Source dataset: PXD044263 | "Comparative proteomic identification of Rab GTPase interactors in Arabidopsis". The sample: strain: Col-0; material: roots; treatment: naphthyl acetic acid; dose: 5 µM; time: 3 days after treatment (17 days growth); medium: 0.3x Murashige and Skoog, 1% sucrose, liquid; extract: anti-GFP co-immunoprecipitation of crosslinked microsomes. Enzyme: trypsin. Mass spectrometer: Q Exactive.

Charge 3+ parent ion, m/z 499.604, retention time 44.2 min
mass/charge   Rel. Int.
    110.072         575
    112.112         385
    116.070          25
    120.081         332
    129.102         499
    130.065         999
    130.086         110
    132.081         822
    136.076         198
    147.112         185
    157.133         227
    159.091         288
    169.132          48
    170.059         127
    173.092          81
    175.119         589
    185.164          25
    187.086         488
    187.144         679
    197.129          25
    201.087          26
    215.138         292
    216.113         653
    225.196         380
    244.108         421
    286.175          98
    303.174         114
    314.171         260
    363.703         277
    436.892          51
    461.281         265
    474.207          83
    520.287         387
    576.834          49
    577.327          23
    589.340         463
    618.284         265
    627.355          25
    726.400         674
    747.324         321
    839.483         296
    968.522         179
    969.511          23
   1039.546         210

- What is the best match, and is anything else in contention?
  1) GWTLAELHQTGKR 98%

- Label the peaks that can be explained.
  187.144 → int(TL-CO)
726.400 → y6
216.113 → a2
175.119 → y1
110.072 → immonium H
589.340 → y5
244.108 → b2
520.287 → y9²⁺
839.483 → y7
215.138 → int(TL)
159.091 → immonium W
363.703 → y6²⁺
461.281 → y4
314.171 → int(LAE)
968.522 → y8
286.175 → int(TLA)
173.092 → int(AE-CO)
576.834 → y10²⁺
201.087 → int(AE)
627.355 → y11²⁺
197.129 → int(TL-H2O)

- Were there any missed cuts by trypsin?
  Total missed: 1 (after K12).